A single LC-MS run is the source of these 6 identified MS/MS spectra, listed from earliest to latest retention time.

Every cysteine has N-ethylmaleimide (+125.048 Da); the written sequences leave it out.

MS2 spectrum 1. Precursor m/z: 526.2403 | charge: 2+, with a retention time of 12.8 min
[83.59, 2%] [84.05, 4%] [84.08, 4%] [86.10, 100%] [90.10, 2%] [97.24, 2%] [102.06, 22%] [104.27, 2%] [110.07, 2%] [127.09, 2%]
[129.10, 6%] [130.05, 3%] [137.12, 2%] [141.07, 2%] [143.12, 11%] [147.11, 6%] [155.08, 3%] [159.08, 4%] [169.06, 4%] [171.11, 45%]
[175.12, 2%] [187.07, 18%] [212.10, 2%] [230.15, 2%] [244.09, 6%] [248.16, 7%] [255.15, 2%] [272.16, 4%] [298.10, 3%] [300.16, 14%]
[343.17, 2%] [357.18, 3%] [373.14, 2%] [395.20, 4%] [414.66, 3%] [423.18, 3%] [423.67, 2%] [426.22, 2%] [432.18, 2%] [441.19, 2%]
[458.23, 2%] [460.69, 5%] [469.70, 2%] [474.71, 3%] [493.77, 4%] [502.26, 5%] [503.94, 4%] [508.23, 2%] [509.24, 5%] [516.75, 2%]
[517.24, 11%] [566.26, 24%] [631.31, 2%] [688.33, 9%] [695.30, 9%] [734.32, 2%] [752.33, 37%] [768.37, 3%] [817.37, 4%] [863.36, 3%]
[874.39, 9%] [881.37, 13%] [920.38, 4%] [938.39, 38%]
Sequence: LGEGEGNM(ox)TK [99%]
Modified residues: oxidation on M8; Monoisotopic mass: 1050.4652 Da; Explained intensity: 87%; From protein: Sorting nexin 6, isoform B (Snx6, M9NDI3); Species: Drosophila melanogaster; Measured neutral mass: 1050.466 Da
Interpreted peaks:
imm(E-H2O) 84.05
imm(K-NH3) 84.08
imm(L/I) 86.10
imm(E) 102.06
y1-H2O 129.10
a2 143.12
y1 147.11
GE-CO internal 159.08
GE-H2O internal 169.06
b2 171.11
GE internal 187.07
y2-H2O 230.15
GEG internal 244.09
y2 248.16
a3 272.16
b3 300.16
b4 357.18
GEGE internal 373.14
y3 395.20
y8-H2O++ 432.18
y8++ 441.19
y9-H2O++ 460.69
y9++ 469.70
y5-CH4SO 502.26
y4 509.24
precursor-H2O++ 517.24
y5 566.26
y6-CH4SO 631.31
y7-CH4SO 688.33
y6 695.30
y7-H2O 734.32
y7 752.33
y8-CH4SO 817.37
y8-H2O 863.36
y9-CH4SO 874.39
y8 881.37
y9-H2O 920.38
y9 938.39

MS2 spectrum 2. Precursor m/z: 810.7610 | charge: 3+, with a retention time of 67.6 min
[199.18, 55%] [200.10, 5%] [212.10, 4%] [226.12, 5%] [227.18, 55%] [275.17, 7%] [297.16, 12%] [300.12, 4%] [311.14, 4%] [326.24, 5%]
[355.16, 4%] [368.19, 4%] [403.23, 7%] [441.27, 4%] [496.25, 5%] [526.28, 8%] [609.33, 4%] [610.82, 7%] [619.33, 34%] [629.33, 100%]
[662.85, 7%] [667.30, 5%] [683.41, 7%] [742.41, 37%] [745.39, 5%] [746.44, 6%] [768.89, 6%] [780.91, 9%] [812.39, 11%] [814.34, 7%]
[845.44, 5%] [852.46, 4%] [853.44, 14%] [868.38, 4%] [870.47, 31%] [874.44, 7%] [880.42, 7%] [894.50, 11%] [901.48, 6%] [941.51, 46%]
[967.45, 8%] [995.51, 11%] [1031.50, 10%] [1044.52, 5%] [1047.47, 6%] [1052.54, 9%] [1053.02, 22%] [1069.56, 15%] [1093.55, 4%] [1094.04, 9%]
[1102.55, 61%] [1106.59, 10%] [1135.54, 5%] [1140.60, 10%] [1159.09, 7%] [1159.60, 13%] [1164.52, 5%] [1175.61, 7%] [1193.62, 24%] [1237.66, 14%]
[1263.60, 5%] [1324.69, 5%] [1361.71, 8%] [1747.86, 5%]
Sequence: ILVDNKPNPDSPAQAQLPEQGAK [99%]
Modified residues: none; Monoisotopic mass: 2429.2551 Da; Explained intensity: 89%; From protein: Small ribosomal subunit protein mS39 (Ptcd3, A1Z9A8); Species: Drosophila melanogaster; Measured neutral mass: 2429.261 Da
Interpreted peaks:
a2 199.18
AQ internal 200.10
PN internal 212.10
b2 227.18
y3 275.17
PAQ internal 297.16
PDS internal 300.12
b3 326.24
PEQ internal 355.16
PAQA internal 368.19
y4 403.23
b4 441.27
PAQAQ internal 496.25
y10-H2O++ 526.28
PAQAQL internal 609.33
y12-NH3++ 610.82
y12++ 619.33
y6 629.33
y13++ 662.85
b6 683.41
y7 742.41
b14++ 745.39
y15++ 768.89
b15++ 780.91
y8-H2O 852.46
y8-NH3 853.44
y8 870.47
y17++ 874.44
b8 894.50
b17++ 901.48
y9 941.51
y19++ 995.51
y10-NH3 1052.54
y20++ 1053.02
y10 1069.56
y21-H2O++ 1093.55
y21-NH3++ 1094.04
y21++ 1102.55
b10 1106.59
y11 1140.60
y22++ 1159.09
y22++ isotope 1159.60
b11-H2O 1175.61
b11 1193.62
y12 1237.66
y13 1324.69
b13 1361.71
y17 1747.86

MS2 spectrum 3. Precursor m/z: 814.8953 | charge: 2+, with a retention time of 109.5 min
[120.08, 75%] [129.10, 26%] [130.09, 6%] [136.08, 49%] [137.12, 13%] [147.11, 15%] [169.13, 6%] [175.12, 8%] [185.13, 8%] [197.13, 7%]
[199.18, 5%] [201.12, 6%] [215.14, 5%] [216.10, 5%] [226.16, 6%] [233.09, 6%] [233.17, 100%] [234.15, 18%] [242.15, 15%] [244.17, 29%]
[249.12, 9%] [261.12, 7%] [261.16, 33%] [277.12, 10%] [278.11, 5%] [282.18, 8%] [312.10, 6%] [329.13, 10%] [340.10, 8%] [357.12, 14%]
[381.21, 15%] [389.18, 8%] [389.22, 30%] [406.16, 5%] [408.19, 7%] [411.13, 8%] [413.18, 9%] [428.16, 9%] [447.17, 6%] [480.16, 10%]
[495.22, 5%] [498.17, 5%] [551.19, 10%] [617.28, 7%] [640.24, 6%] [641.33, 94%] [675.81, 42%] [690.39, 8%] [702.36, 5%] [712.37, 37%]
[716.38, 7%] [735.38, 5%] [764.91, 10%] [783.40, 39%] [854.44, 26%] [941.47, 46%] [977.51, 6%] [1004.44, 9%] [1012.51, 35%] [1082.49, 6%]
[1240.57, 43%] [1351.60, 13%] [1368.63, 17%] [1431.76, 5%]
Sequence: FIQCASAAAPYFSK [99%]
Modified residues: only the fixed ones; Monoisotopic mass: 1627.7705 Da; Explained intensity: 75%; From protein: Apoptosis inhibitor 5 homolog (cass, Q9V431); Species: Drosophila melanogaster; Measured neutral mass: 1627.776 Da
Interpreted peaks:
imm(F) 120.08
y1-H2O 129.10
y1-NH3 130.09
imm(Y) 136.08
y1 147.11
a2 233.17
y2 234.15
IQ internal 242.15
PY internal 261.12
b2 261.16
QC-CO internal 329.13
QC internal 357.12
y3 381.21
b3 389.22
PYF internal 408.19
QCA internal 428.16
PYFS internal 495.22
b4 617.28
y5 641.33
y12-H2O++ 675.81
y6 712.37
y7 783.40
y8 854.44
y9 941.47
y10 1012.51
y11 1240.57
y12-NH3 1351.60
y12 1368.63

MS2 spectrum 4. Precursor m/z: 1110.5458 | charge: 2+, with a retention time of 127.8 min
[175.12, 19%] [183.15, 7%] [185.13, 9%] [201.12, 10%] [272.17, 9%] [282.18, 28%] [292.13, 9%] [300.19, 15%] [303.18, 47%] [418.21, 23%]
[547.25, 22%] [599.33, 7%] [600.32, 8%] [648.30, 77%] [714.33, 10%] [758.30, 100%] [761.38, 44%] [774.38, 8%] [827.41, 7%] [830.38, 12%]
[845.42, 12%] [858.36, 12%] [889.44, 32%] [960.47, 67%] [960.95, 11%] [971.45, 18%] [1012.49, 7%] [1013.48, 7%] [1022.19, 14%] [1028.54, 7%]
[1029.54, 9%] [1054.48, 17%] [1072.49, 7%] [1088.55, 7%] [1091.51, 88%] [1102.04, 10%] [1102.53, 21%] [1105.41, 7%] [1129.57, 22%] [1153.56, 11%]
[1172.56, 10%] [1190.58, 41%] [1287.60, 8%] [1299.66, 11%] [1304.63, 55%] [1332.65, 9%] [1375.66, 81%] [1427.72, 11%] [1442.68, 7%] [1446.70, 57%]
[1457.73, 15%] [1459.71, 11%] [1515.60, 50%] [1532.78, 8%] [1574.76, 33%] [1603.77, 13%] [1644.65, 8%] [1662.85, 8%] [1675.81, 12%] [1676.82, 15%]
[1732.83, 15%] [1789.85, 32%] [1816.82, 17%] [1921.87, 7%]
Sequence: ISVMGGTQAANVMAQITEDQR [99%]
Modified residues: none; Monoisotopic mass: 2219.0675 Da; Explained intensity: 69%; From protein: Probable methylcrotonoyl-CoA carboxylase beta chain, mitochondrial (Mccc2, Q9V9A7); Species: Drosophila melanogaster; Measured neutral mass: 2219.077 Da
Interpreted peaks:
y1 175.12
b2 201.12
b3-H2O 282.18
b3 300.19
y2 303.18
y3 418.21
y4 547.25
y5 648.30
y6 761.38
b8 774.38
b9-H2O 827.41
b9 845.42
y7 889.44
y8 960.47
y18++ 960.95
b11-H2O 1012.49
b11-NH3 1013.48
y9 1091.51
precursor-NH3++ 1102.04
precursor-NH3++ isotope 1102.53
b12 1129.57
y10-H2O 1172.56
y10 1190.58
y11-NH3 1287.60
y11 1304.63
y12 1375.66
b15-NH3 1442.68
y13 1446.70
b15 1459.71
y14 1574.76
y15 1675.81
y15 isotope 1676.82
y16 1732.83
y17 1789.85

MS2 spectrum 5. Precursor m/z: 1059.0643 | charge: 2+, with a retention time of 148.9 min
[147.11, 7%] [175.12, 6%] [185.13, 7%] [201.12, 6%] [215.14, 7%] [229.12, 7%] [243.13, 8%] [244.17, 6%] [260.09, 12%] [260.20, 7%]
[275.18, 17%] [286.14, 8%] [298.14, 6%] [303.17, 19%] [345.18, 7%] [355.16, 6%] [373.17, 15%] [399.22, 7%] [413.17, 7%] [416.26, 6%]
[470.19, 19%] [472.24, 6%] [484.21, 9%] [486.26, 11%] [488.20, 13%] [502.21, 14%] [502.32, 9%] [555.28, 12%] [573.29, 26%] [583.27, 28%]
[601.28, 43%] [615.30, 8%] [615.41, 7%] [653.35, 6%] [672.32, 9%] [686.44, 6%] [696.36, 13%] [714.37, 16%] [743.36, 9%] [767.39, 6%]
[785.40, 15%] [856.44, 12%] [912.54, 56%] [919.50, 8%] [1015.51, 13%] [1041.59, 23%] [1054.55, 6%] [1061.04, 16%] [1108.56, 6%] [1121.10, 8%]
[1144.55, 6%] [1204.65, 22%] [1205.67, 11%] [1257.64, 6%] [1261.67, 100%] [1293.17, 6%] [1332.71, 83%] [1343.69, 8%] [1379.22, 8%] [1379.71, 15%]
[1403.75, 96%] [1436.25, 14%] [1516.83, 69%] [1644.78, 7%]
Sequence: EVSDGIIAAGYEPEALEILK [90%]
Modified residues: none; Monoisotopic mass: 2116.0940 Da; Explained intensity: 73%; Measured neutral mass: 2116.114 Da
Interpreted peaks:
y1 147.11
IA internal 185.13
a2 201.12
LE-CO internal 215.14
b2 229.12
LE internal 243.13
SDG internal 260.09
y2 260.20
DGI internal 286.14
b3-H2O 298.14
SDGI internal 373.17
DGII internal 399.22
b4-H2O 413.17
b5-H2O 470.19
b5 488.20
y4 502.32
a6 573.29
b6-H2O 583.27
b6 601.28
y5 615.41
PEALEI internal 653.35
y6 686.44
b7-H2O 696.36
b7 714.37
b8-H2O 767.39
b8 785.40
b9 856.44
y8 912.54
y9 1041.59
y10 1204.65
y11 1261.67
y12 1332.71
y13 1403.75
y14 1516.83

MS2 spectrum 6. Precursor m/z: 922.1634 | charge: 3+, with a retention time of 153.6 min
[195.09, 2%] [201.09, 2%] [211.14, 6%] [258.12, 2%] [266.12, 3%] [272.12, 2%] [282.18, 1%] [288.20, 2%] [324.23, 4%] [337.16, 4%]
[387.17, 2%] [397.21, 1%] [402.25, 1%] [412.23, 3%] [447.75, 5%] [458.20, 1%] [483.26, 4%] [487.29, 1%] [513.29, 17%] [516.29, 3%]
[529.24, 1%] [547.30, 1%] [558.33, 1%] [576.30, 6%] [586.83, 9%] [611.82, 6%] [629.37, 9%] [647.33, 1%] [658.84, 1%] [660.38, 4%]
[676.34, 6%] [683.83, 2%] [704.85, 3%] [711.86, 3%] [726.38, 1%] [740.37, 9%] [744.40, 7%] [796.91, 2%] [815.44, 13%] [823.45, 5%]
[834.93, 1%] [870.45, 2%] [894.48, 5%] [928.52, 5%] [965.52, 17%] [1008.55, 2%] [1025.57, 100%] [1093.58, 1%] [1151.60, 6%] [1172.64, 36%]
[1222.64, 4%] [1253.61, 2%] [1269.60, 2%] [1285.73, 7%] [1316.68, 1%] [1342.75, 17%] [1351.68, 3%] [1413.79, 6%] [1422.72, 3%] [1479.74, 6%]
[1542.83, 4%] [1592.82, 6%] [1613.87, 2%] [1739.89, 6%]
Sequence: GHAAPILYAAWAEAGLFPIADLNNLR [99%]
Modified residues: none; Monoisotopic mass: 2763.4497 Da; Explained intensity: 96%; From protein: transketolase (Tkt, Q9VHN7); Species: Drosophila melanogaster; Measured neutral mass: 2763.468 Da
Interpreted peaks:
b2 195.09
AE internal 201.09
PI internal 211.14
AW internal 258.12
b3 266.12
AEA internal 272.12
API internal 282.18
y2 288.20
PIL internal 324.23
b4 337.16
WAE internal 387.17
PIAD internal 397.21
y3 402.25
b8++ 412.23
b9++ 447.75
AWAE internal 458.20
b10++ 483.26
PILY internal 487.29
y9++ 513.29
y4 516.29
b6 547.30
PILYA internal 558.33
b11++ 576.30
y10++ 586.83
b12++ 611.82
y5 629.37
b7 660.38
b13++ 676.34
b14++ 711.86
b15++ 740.37
y6 744.40
b16++ 796.91
y7 815.44
b8 823.45
b17++ 870.45
b9 894.48
y8 928.52
b10 965.52
y9-NH3 1008.55
y9 1025.57
b11 1151.60
y10 1172.64
b12 1222.64
y11 1285.73
y12 1342.75
b13 1351.68
y13 1413.79
b14 1422.72
b15 1479.74
y14 1542.83
b16 1592.82
y15 1613.87
b17 1739.89

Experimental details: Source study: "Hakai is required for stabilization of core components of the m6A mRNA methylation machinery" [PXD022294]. The sample comes from Drosophila melanogaster. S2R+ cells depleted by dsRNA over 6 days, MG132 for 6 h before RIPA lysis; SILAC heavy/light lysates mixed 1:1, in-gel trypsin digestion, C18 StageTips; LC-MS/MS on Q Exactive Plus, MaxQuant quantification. Sample details: strain: S2R+; material: cells; silac mix: Hakai knockdown (heavy) vs lacZ control knockdown (light), forward. The peptides come from proteins digested with trypsin. The instrument was Q Exactive Plus, and the fragmentation method was HCD.